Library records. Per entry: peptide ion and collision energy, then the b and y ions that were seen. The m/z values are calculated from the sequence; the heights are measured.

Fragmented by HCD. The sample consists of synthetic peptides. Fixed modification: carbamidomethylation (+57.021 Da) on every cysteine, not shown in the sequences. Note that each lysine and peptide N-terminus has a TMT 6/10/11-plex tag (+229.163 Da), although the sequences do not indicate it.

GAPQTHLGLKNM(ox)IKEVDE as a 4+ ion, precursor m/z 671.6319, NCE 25
<pre>
358.229;0.074 <b2>
411.227;1.000 <b6 2+>
467.769;0.629 <b7 2+>
487.970;0.148 <b10 3+>
496.280;0.111 <b8 2+>
525.984;0.074 <b11 3+>
552.822;0.111 <b9 2+>
574.996;0.111 <b12 3+>
583.340;0.148 <b4>
612.690;0.111 <b13 3+>
621.694;0.037 <y12 3+>
684.388;0.222 <b5>
701.062;0.074 <y14 3+>
790.442;0.037 <y9 2+>
848.456;0.037 <y5>
875.495;0.481 <y11 2+>
932.037;0.296 <y12 2+>
1000.566;0.037 <y13 2+>
</pre>

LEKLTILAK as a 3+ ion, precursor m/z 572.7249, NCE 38
<pre>
343.254;0.190 <b1>
376.276;0.360 <y1>
415.281;0.320 <b3 2+>
447.313;0.590 <y2>
471.823;0.370 <b4 2+>
522.347;1.000 <b5 2+>
560.397;0.730 <y3>
578.889;0.740 <b6 2+>
622.939;0.260 <y7 2+>
635.431;0.500 <b7 2+>
670.950;0.220 <b8 2+>
673.481;0.330 <y4>
687.460;0.280 <y8 2+>
774.529;0.290 <y5>
829.555;0.020 <b3>
887.613;0.110 <y6>
942.639;0.020 <b4>
1043.687;0.040 <b5>
1156.771;0.030 <b6>
1269.855;0.050 <b7>
1340.892;0.020 <b8>
</pre>

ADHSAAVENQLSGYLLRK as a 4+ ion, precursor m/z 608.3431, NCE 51
<pre>
277.150;0.710 <b3 2+>
301.207;0.090 <b1>
320.666;0.530 <b4 2+>
356.185;0.240 <b5 2+>
376.276;0.190 <y1>
379.776;0.010 <y4 2+>
391.703;0.130 <b6 2+>
416.234;1.000 <b2>
489.819;0.020 <y6 2+>
533.335;0.050 <y7 2+>
553.293;0.150 <b3>
589.877;0.010 <y8 2+>
640.325;0.060 <b4>
711.362;0.050 <b5>
782.399;0.020 <b6>
1065.662;0.020 <y7>
</pre>

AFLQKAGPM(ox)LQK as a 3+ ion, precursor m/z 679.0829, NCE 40
<pre>
301.207;0.948 <b1>
376.276;0.844 <y1>
448.276;1.000 <b2>
504.334;0.667 <y2>
523.842;0.781 <b5 2+>
559.360;0.521 <b6 2+>
561.360;0.719 <b3>
587.871;0.865 <b7 2+>
617.418;0.542 <y3>
636.397;0.115 <b8 2+>
689.418;0.667 <b4>
794.486;0.042 <y10 2+>
918.528;0.104 <y6>
989.565;0.073 <y7>
1046.676;0.198 <b5>
1117.713;0.135 <b6>
1174.735;0.125 <b7>
</pre>

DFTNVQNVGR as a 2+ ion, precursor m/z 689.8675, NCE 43
<pre>
175.119;0.530 <y1>
232.140;0.170 <y2>
331.209;0.140 <y3>
345.197;0.810 <b1>
445.252;0.130 <y4>
492.266;0.320 <b2>
573.310;0.110 <y5>
593.313;0.250 <b3>
672.379;0.090 <y6>
707.356;1.000 <b4>
786.422;0.110 <y7>
806.425;0.310 <b5>
887.469;0.090 <y8>
934.483;0.150 <b6>
1034.538;0.310 <y9>
1048.526;0.080 <b7>
</pre>

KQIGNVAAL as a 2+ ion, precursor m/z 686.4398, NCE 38
<pre>
132.102;0.030 <y1>
203.139;0.040 <y2>
443.300;0.100 <b4 2+>
500.321;1.000 <b5 2+>
549.855;0.560 <b6 2+>
585.374;0.550 <b7 2+>
587.428;0.040 <b1>
620.893;0.160 <b8 2+>
715.487;0.030 <b2>
828.571;0.010 <b3>
885.592;0.010 <b4>
999.635;0.060 <b5>
1098.703;0.020 <b6>
</pre>

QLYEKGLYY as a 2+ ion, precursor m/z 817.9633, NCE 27
<pre>
345.145;0.020 <y2>
358.229;0.260 <b1>
471.313;0.150 <b2>
560.842;0.200 <b5 2+>
589.353;0.190 <b6 2+>
634.376;0.100 <b3>
645.895;0.820 <b7 2+>
727.426;1.000 <b8 2+>
763.419;0.170 <b4>
872.508;0.200 <y5>
1001.551;0.100 <y6>
1164.614;0.220 <y7>
1277.698;0.290 <y8>
1290.782;0.030 <b7>
</pre>

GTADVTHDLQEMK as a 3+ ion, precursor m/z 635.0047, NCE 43
<pre>
287.192;0.040 <b1>
376.276;0.280 <y1>
388.239;0.060 <b2>
456.243;0.040 <b7 2+>
459.276;0.090 <b3>
507.316;0.230 <y2>
513.756;0.320 <b8 2+>
570.298;0.020 <b9 2+>
574.303;1.000 <b4>
634.328;0.010 <b10 2+>
636.359;0.180 <y3>
673.372;0.310 <b5>
764.417;0.110 <y4>
774.419;0.320 <b6>
877.501;0.070 <y5>
992.528;0.070 <y6>
1026.505;0.010 <b8>
</pre>

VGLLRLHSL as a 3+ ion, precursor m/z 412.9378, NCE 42
<pre>
110.071;1.000 <Imm-H>
132.102;0.240 <y1>
219.134;0.110 <y2>
329.239;0.160 <b1>
356.193;0.020 <y3>
384.768;0.960 <b5 2+>
386.260;0.440 <b2>
441.310;0.070 <b6 2+>
499.344;0.330 <b3>
509.840;0.040 <b7 2+>
612.428;0.130 <b4>
625.378;0.010 <y5>
881.613;0.010 <b6>
908.568;0.010 <y8>
</pre>